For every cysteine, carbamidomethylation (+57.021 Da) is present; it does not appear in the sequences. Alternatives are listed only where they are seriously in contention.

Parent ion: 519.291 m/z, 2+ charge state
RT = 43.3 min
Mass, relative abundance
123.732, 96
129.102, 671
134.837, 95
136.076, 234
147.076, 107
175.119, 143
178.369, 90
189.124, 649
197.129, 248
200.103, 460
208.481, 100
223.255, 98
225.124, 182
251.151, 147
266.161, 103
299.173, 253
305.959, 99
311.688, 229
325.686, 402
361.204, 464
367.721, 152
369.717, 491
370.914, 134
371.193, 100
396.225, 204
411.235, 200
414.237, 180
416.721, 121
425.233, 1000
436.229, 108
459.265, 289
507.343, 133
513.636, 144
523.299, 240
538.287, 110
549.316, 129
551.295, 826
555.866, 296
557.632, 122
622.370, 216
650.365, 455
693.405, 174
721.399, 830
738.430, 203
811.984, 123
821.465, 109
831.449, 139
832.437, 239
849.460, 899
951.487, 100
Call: DGKIHVAQIG, 99%
Modified residues: none | Formula: C45H76N14O14 | Theoretical neutral mass: 1036.5665 Da | Backbone bonds with an ion: 5 of 9 | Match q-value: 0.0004 | Protein's organism: Trichoplusia ni | Stretches of unproven order: D1-I4, I9-G10
Assigned peaks:
  189.124 y2
  200.103 int. AQ
  251.151 int. IH
  299.173 y3-18
  325.686 b6(2+)
  361.204 b7(2+)
  371.193 y4-17
  396.225 b4-18
  414.237 b4
  416.721 b8-17(2+)
  425.233 b8(2+)
  436.229 int. HVAQ
  523.299 a5
  551.295 b5
  622.370 a6
  650.365 b6
  693.405 a7
  721.399 b7
  821.465 a8
  831.449 b8-18
  832.437 b8-17
  849.460 b8

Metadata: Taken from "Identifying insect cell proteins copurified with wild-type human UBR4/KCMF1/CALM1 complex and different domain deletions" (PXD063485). The analysed material came from Trichoplusia ni. Experimental condition: strain: High Five cells; material: purified recombinant human UBR4/KCMF1/CALM1 complex with copurified insect proteins; extract: HisTrap affinity and size-exclusion purification. Cleaved with Asp-N. Fragment spectra were generated by HCD and measured on Orbitrap Exploris 480.